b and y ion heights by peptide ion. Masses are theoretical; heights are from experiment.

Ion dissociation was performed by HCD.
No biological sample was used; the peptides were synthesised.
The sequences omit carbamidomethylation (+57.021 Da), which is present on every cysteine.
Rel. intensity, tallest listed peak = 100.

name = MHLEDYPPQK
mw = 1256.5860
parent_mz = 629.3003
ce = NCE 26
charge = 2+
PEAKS
147.113:6% <y(1)+>
269.107:100% <b(2)+>
372.224:12% <y(3)+>
382.191:31% <b(3)+>
443.692:4% <b(7)++>
469.277:38% <y(4)+>
511.233:8% <b(4)+>
563.780:61% <y(9)++>
626.260:28% <b(5)+>
632.340:44% <y(5)+>
747.367:12% <y(6)+>
789.324:24% <b(6)+>
876.410:36% <y(7)+>
886.376:5% <b(7)+>
989.494:91% <y(8)+>
1111.488:5% <b(9)+>
1126.553:6% <y(9)+>

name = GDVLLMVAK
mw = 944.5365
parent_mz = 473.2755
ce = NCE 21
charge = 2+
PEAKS
147.113:5% <y(1)+>
173.056:12% <b(2)+>
218.150:9% <y(2)+>
272.124:48% <b(3)+>
317.218:8% <y(3)+>
337.717:1% <y(6)++>
385.208:18% <b(4)+>
387.251:26% <y(7)++>
444.765:1% <y(8)++>
448.259:32% <y(4)+>
498.292:9% <b(5)+>
561.343:97% <y(5)+>
629.333:2% <b(6)+>
674.427:100% <y(6)+>
728.401:2% <b(7)+>
773.495:24% <y(7)+>
799.438:2% <b(8)+>

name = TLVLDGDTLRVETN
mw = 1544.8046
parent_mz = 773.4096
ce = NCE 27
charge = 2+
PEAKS
133.061:10% <y(1)+>
215.139:100% <b(2)+>
234.108:22% <y(2)+>
314.207:65% <b(3)+>
363.151:3% <y(3)+>
427.292:8% <b(4)+>
462.219:3% <y(4)+>
542.318:6% <b(5)+>
542.803:2% <b(10)++>
592.338:1% <b(11)++>
599.340:1% <b(6)+>
616.810:4% <y(11)++>
618.321:11% <y(5)+>
656.859:3% <b(12)++>
666.344:7% <y(12)++>
707.383:1% <b(13)++>
714.367:2% <b(7)+>
722.886:1% <y(13)++>
731.405:6% <y(6)+>
815.415:3% <b(8)+>
832.452:11% <y(7)+>
928.499:1% <b(9)+>
947.479:7% <y(8)+>
1004.501:32% <y(9)+>
1084.600:6% <b(10)+>
1119.528:51% <y(10)+>
1183.668:5% <b(11)+>
1232.612:50% <y(11)+>
1312.711:12% <b(12)+>
1331.680:20% <y(12)+>
1413.758:2% <b(13)+>

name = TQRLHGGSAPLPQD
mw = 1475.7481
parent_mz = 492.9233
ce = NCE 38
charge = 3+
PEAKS
134.045:52% <y(1)+>
230.114:10% <b(2)+>
262.103:17% <y(2)+>
359.156:48% <y(3)+>
375.704:20% <b(7)++>
419.220:67% <b(8)++>
454.738:100% <b(9)++>
503.265:24% <b(10)++>
559.807:13% <b(11)++>
636.358:10% <b(5)+>
750.401:10% <b(7)+>
908.470:38% <b(9)+>

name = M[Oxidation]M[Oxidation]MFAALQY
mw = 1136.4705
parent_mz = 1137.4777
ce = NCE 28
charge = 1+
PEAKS
295.078:14% <b(2)+>
310.140:7% <y(2)+>
423.224:4% <y(3)+>
426.119:56% <b(3)+>
494.261:3% <y(4)+>
573.187:48% <b(4)+>
644.224:79% <b(5)+>
715.261:100% <b(6)+>
828.345:58% <b(7)+>
956.404:17% <b(8)+>

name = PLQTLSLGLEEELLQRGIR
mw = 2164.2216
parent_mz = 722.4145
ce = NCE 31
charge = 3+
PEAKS
175.119:26% <y(1)+>
211.144:44% <b(2)+>
339.203:22% <b(3)+>
440.250:9% <b(4)+>
553.334:4% <b(5)+>
706.896:35% <y(12)++>
763.438:20% <y(13)++>
806.954:65% <y(14)++>
863.497:37% <y(15)++>
914.020:75% <y(16)++>
939.520:5% <b(17)++>
978.050:100% <y(17)++>
1034.592:18% <y(18)++>

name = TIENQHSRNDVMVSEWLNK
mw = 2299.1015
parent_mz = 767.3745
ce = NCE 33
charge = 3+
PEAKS
147.113:44% <y(1)+>
215.139:59% <b(2)+>
261.156:100% <y(2)+>
374.240:27% <y(3)+>
560.319:29% <y(4)+>
586.283:5% <b(5)+>
598.276:89% <b(10)++>
647.810:58% <b(11)++>
689.362:9% <y(5)+>
713.331:38% <b(12)++>
723.342:5% <b(6)+>
762.865:21% <b(13)++>
776.394:40% <y(6)+>
789.391:20% <y(13)++>
806.381:8% <b(14)++>
857.920:26% <y(14)++>
870.902:24% <b(15)++>
875.462:28% <y(7)+>
921.949:17% <y(15)++>
978.971:19% <y(16)++>
1006.503:24% <y(8)+>
1043.492:39% <y(17)++>
1105.571:15% <y(9)+>
1195.545:6% <b(10)+>

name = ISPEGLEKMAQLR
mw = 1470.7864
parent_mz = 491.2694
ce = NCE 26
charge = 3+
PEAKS
175.119:2% <y(1)+>
201.123:16% <b(2)+>
288.203:1% <y(2)+>
309.673:1% <y(5)++>
373.721:1% <y(6)++>
416.262:2% <y(3)+>
487.299:5% <y(4)+>
523.295:15% <y(9)++>
587.816:9% <y(10)++>
592.803:1% <b(11)++>
618.339:6% <y(5)+>
636.342:100% <y(11)++>
679.858:38% <y(12)++>
746.434:3% <y(6)+>
875.477:3% <y(7)+>
1045.582:2% <y(9)+>
1174.625:1% <y(10)+>

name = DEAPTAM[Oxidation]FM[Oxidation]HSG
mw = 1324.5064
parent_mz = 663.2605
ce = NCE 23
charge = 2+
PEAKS
163.071:1% <y(2)+>
245.077:32% <b(2)+>
300.130:2% <y(3)+>
316.114:17% <b(3)+>
413.167:1% <b(4)+>
447.166:1% <y(4)+>
457.181:1% <y(8)++>
505.707:100% <y(9)++>
514.214:1% <b(5)+>
541.226:36% <y(10)++>
585.251:2% <b(6)+>
594.234:3% <y(5)+>
732.287:1% <b(7)+>
741.269:4% <y(6)+>
812.307:5% <y(7)+>
879.355:1% <b(8)+>
913.354:4% <y(8)+>
1010.407:27% <y(9)+>
1081.444:4% <y(10)+>

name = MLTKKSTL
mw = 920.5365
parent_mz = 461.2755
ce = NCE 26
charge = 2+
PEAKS
132.102:4% <y(1)+>
233.150:3% <y(2)+>
245.132:30% <b(2)+>
320.182:1% <y(3)+>
339.213:14% <y(6)++>
346.180:4% <b(3)+>
395.755:25% <y(7)++>
448.277:10% <y(4)+>
474.274:1% <b(4)+>
576.372:14% <y(5)+>
602.369:4% <b(5)+>
677.419:100% <y(6)+>
689.401:4% <b(6)+>
790.503:26% <y(7)+>

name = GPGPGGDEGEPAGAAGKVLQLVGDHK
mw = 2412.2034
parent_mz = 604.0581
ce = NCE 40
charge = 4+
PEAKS
147.113:80% <y(1)+>
155.081:91% <b(2)+>
200.103:28% <y(3)++>
212.103:39% <b(3)+>
284.172:100% <y(2)+>
309.156:19% <b(4)+>
366.177:30% <b(5)+>
399.199:15% <y(3)+>
423.199:12% <b(6)+>
456.220:39% <y(4)+>
538.226:13% <b(7)+>
555.289:32% <y(5)+>
667.268:11% <b(8)+>
668.391:29% <y(13)++>
703.321:10% <b(17)++>
724.290:9% <b(9)+>
796.431:13% <y(7)+>
853.332:31% <b(10)+>
909.515:26% <y(8)+>
1008.584:21% <y(9)+>

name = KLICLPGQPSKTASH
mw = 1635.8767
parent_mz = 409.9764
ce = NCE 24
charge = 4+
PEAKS
156.077:6% <y(1)+>
208.100:1% <y(4)++>
242.186:1% <b(2)+>
243.109:1% <y(2)+>
258.154:3% <b(4)++>
314.146:1% <y(3)+>
314.696:1% <b(5)++>
337.174:22% <y(10)+++>
355.270:5% <b(3)+>
364.190:5% <y(7)++>
374.868:1% <y(11)+++>
415.194:2% <y(4)+>
428.212:1% <y(12)+++>
428.220:1% <y(8)++>
456.730:5% <y(9)++>
505.257:100% <y(10)++>
515.301:41% <b(4)+>
543.289:1% <y(5)+>
561.799:1% <y(11)++>
628.385:5% <b(5)+>
727.373:14% <y(7)+>
855.432:1% <y(8)+>
912.453:1% <y(9)+>

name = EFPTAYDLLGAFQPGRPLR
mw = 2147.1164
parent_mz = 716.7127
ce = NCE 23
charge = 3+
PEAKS
175.119:1% <y(1)+>
277.118:17% <b(2)+>
348.219:1% <y(6)++>
412.248:1% <y(7)++>
485.783:1% <y(8)++>
521.301:3% <y(9)++>
546.256:1% <b(5)+>
549.812:18% <y(10)++>
606.354:12% <y(11)++>
662.896:10% <y(12)++>
720.410:36% <y(13)++>
801.941:61% <y(14)++>
837.460:24% <y(15)++>
887.984:26% <y(16)++>
936.510:100% <y(17)++>